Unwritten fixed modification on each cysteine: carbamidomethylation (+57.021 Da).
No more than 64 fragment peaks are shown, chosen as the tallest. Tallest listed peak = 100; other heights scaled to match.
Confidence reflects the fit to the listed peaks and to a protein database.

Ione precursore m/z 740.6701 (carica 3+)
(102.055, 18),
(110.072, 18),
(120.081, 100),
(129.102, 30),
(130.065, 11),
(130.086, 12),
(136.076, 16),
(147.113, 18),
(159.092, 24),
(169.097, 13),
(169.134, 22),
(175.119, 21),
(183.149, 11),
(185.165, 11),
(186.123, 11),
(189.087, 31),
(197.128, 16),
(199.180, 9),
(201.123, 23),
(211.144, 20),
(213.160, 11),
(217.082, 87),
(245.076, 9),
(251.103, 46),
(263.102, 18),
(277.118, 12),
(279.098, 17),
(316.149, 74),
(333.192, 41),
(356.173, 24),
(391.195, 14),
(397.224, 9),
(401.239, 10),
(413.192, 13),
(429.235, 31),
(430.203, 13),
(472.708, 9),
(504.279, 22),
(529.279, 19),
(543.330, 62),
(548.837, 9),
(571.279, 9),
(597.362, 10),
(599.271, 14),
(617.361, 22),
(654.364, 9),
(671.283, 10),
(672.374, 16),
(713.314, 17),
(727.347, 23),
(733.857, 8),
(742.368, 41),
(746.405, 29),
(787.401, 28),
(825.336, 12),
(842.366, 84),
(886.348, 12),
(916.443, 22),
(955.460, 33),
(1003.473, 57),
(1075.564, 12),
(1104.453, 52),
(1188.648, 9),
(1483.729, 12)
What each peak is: y1 +K (147.113), y2 +W (333.192), y4 +PL (543.330), y5 +E (672.374), y6 +D (787.401), y7 +E (916.443), y8 +S (1003.473), b3 +AFH (356.173), b4 +G (413.192), b5 +W (599.271), b6 +N (713.314), b7 +E (842.366), b9 +FD (1104.453), y1-H2O (129.102), y1-NH3 (130.086), y5-H2O (654.364), b7-NH3 (825.336), a5 (571.279), internal PL-CO (183.149), internal SE-CO (189.087), internal IS (201.123), internal PL (211.144), internal SE (217.082), internal ED (245.076), internal FD (263.102), internal EF (277.118), internal DIS (316.149), internal PLW (397.224), Imm-E (102.055), Imm-H (110.072), Imm-F (120.081), Imm-W (159.092)
Ranked matches:
* AFHGWNEFDISEDEPLWK (0.99)
Mods: none
Elemental formula: C104H138N24O31
Monoisotopic mass: 2218.9960 Da
Matched intensity: 64%
Bond coverage: 13 of 17
Measured neutral mass: 2218.988 Da
Residues the ladder does not order: A1-H3, F8-D9, P15-L16
Further peaks fit a co-eluting peptide: DYFEEYGKIDTIEIITDR (3+, m/z 740.69): y1 (175.119), b2 (279.098), y3 (391.195), y4 (504.279), y5 (617.361), y6 (746.405), y9 (1075.564), y10 (1188.648)

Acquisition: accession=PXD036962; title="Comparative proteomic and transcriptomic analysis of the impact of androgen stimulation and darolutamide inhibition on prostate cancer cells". The sample originates from Homo sapiens. Sample conditions: strain: VCaP; material: prostate cancer cell line. The peptides result from digestion with trypsin. Spectra from Q Exactive Plus, fragmentation method HCD.